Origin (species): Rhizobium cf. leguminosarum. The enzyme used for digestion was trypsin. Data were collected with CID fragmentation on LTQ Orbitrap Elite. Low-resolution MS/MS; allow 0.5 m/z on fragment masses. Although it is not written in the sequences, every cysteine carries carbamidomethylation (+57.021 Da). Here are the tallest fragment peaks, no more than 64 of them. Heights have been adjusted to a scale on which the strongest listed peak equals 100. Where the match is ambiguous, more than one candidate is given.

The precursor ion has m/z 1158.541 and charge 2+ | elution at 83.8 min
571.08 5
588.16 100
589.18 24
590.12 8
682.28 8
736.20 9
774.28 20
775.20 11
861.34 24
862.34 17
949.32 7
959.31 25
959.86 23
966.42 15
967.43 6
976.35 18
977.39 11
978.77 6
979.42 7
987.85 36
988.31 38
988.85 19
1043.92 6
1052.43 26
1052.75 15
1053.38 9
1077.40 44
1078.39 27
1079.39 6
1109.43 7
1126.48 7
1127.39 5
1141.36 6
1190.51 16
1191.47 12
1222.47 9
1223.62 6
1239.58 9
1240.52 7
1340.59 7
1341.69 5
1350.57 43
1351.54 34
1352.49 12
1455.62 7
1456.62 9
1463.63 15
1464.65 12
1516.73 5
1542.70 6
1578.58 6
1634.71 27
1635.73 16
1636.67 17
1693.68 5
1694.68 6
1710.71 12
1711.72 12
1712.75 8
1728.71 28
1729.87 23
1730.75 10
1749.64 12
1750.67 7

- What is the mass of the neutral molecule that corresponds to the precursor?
  It is 2315.067 Da, since (m/z − 1.00728) × 2 gives that value.

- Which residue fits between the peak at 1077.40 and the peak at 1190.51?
  The gap comes to 113.11. The residue that fits is leucine or isoleucine (L/I), residue mass 113.08.

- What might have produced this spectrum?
  VLEGPADGNLCITDSWPGQMR
Conf.: 99%

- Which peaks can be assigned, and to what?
  588.16 -> y5 | 589.18 -> y5 M+1 | 682.28 -> b7 | 774.28 -> y6 | 775.20 -> y6 M+1 | 861.34 -> y7 | 862.34 -> y7 M+1 | 949.32 -> b10-NH3 | 959.86 -> y17^2 | 966.42 -> b10 | 967.43 -> b10 M+1 | 976.35 -> y8 | 977.39 -> y8 M+1 | 988.31 -> y18^2 | 1052.43 -> y19^2 | 1077.40 -> y9 | 1078.39 -> y9 M+1 | 1109.43 -> b11-NH3 | 1126.48 -> b11 | 1127.39 -> b11 M+1 | 1190.51 -> y10 | 1191.47 -> y10 M+1 | 1222.47 -> b12-NH3 | 1223.62 -> b12-NH3 M+1 | 1239.58 -> b12 | 1240.52 -> b12 M+1 | 1340.59 -> b13 | 1341.69 -> b13 M+1 | 1350.57 -> y11 | 1351.54 -> y11 M+1 | 1455.62 -> b14 | 1463.63 -> y12 | 1464.65 -> y12 M+1 | 1542.70 -> b15 | 1634.71 -> y14 | 1635.73 -> y14 M+1 | 1710.71 -> b16-H2O | 1728.71 -> b16 | 1729.87 -> b16 M+1 | 1749.64 -> y15 | 1750.67 -> y15 M+1

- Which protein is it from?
  AMP-binding protein (GR257_39325, A0A7K3VUF9, Rhizobium leguminosarum), residues 177 to 197 (not unique: other genes encoding it, 6).

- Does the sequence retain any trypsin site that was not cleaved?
  Count: 0.